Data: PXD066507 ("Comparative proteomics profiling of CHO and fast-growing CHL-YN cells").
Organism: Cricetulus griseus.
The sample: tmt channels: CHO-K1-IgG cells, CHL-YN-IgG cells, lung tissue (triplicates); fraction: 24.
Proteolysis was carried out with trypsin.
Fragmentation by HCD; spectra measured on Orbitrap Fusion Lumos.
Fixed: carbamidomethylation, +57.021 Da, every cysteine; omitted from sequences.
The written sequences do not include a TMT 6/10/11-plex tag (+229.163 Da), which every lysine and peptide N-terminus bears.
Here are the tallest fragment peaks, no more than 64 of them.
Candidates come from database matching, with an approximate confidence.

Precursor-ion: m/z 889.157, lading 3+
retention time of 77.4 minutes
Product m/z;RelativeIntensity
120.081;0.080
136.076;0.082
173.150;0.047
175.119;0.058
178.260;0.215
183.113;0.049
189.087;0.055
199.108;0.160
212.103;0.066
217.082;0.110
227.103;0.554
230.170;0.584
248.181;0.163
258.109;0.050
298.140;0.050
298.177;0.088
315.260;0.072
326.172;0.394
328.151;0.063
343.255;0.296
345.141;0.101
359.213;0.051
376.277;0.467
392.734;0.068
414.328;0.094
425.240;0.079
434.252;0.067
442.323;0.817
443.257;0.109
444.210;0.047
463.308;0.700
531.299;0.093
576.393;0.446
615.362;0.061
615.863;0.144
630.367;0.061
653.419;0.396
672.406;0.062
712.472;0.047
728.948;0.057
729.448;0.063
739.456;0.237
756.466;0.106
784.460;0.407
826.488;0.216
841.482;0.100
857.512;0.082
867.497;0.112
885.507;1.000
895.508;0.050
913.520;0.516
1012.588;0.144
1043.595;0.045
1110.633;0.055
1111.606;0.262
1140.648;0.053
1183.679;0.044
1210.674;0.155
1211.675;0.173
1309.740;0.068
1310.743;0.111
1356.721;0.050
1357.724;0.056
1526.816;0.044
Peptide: LVPNMTPEVVSEQVSSYLSK (prob. 99%)
Modifications: only the fixed ones | Chemical formula: C113[13C]8H199N25[15N]2O37S | Monoisotopic mass: 2664.4450 Da | Explained intensity: 82% | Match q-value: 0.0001 | Protein: Cytosolic non-specific dipeptidase (Cndp2, G3I692) | Position in protein: 344-363 | Taxon: Cricetulus griseus | Order not fixed by the main ion series: P3-N4, P7-E8, S11-E12
Matched peaks: 376.277 y1 | 463.308 y2 | 576.393 y3 | 739.456 y4 | 826.488 y5 | 913.520 y6 | 1012.588 y7 | 1140.648 y8 | 1356.721 y10 | 343.255 b1 | 442.323 b2 | 653.419 b4 | 784.460 b5 | 885.507 b6 | 1111.606 b8 | 1210.674 b9 | 1309.740 b10 | 895.508 y6-H2O | 867.497 b6-H2O | 315.260 a1 | 414.328 a2 | 756.466 a5 | 857.512 a6 | 189.087 internal SE-CO | 199.108 internal TP | 212.103 internal PN | 217.082 internal SE | 227.103 internal PE | 258.109 internal EQ | 326.172 internal PEV | 328.151 internal TPE | 345.141 internal SEQ | 425.240 internal PEVV | 444.210 internal VSEQ | 136.076 imm. Y | 230.170 whole tag | 1211.675 b9 isotope | 1357.724 y10 isotope